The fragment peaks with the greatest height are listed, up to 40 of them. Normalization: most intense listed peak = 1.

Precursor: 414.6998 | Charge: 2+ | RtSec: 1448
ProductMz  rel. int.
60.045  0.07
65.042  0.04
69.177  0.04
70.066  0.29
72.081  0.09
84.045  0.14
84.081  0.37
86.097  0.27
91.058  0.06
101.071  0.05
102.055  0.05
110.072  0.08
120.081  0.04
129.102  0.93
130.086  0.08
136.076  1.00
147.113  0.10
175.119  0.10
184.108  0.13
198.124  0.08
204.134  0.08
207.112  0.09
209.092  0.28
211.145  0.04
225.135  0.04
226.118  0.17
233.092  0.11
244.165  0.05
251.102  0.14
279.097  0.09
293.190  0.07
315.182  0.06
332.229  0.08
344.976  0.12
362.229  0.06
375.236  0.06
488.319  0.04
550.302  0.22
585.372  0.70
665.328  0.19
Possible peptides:
1. YDSMKGK: 0.98
Precursor error: +0.4 ppm; Backbone bonds with an ion: 5 of 6; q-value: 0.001
Fragment matches:
immonium S 60.045
immonium K-NH3 84.081
y1-H2O 129.102
y1-NH3 130.086
immonium Y 136.076
y1 147.113
y2 204.134
a2 251.102
b2 279.097
y3 332.229
y5 550.302
y6 665.328

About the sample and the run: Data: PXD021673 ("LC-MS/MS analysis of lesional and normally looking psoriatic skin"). The sample material stems from Homo sapiens. Punch biopsies homogenised in liquid nitrogen, SDC lysis with TCEP/chloroacetamide, trypsin digestion, SDB-RPS StageTip cleanup; nano-LC on C18 column (55 min gradient), Q Exactive Plus DDA with HCD, label-free MaxQuant quantification. The sample: material: healthy skin; clinical group: healthy volunteer. Proteolytic enzyme: trypsin. Peptide fragmentation: HCD.